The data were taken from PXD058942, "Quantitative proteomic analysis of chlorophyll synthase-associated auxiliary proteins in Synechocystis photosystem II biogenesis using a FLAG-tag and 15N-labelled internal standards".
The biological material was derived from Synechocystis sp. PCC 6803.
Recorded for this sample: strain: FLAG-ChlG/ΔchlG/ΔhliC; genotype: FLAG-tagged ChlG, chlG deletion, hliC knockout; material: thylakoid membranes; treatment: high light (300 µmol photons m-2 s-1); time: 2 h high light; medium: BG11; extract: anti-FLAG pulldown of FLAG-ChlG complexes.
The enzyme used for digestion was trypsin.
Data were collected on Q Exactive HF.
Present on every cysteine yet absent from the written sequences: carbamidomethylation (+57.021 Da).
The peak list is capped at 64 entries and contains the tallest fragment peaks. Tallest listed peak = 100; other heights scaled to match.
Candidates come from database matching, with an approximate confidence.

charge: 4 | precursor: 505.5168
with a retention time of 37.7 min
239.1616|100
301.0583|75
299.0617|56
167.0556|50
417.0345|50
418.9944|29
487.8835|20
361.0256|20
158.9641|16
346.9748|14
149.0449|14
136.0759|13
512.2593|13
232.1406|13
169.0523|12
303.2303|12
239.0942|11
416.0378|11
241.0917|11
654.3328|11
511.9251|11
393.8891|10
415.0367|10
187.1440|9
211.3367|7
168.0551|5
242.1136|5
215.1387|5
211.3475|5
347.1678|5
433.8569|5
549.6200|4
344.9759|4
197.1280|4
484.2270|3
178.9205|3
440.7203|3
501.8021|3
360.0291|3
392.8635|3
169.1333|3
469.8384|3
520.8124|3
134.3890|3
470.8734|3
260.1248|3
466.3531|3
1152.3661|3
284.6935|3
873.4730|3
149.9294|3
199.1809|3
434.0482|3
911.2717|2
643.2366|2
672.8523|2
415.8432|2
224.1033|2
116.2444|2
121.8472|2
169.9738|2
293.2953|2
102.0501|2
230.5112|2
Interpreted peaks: 232.1406 = y2; 242.1136 = b3-H2O; 260.1248 = b3; 347.1678 = y3; 484.2270 = y4; 511.9251 = y14 3+; 512.2593 = y14 3+ M+1; 549.6200 = y15 3+; 654.3328 = y6
Top candidate: ASTILPQM(ox)VGHTIAVHN(deam)GR, possible
Neutral mass: 2018.038 Da